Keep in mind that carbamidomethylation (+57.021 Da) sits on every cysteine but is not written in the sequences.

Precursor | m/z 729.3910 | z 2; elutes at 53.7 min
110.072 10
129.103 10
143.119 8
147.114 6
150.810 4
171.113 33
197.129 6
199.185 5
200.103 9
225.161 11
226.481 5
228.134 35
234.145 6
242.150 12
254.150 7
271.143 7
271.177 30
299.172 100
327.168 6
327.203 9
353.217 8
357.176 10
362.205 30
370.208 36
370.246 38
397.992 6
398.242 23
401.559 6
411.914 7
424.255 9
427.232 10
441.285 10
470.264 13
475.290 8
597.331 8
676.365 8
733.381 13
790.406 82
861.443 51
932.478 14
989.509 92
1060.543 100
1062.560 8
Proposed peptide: VAAGVAGAAGGGGSIGASK (99%)
Modifications: none
Molecular formula: C60H104N20O22
Monoisotopic mass: 1456.7634 Da
Mass error: +2.8 ppm
Explained intensity: 79%
Bond coverage: 14 of 18
Source protein: Chromobox protein homolog 6 (CBX6, O95503)
Protein's organism: Homo sapiens
Order not shown by the fragments: V1-A2, G12-S14, G16-A17
Identified fragments: 299.172 b4, 1060.543 y14, 989.509 y13, 790.406 y10, 861.443 y11, 370.246 a5, 228.134 int(AGV), 171.113 b2, 362.205 y4, 271.177 a4, 398.242 b5, 932.478 y12, 733.381 y9, 242.150 b3, 129.103 y1-H2O, 200.103 int(AAG), 597.331 b8, 475.290 y5, 143.119 a2, 676.365 y8, 271.143 int(AGAA), 234.145 y2, 147.114 y1

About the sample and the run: Organism of origin: Homo sapiens. Sample conditions: strain: HEK293T; material: cells; method: Q Exactive, data-dependent MS/MS. Cleaved with trypsin. Frag. method: HCD.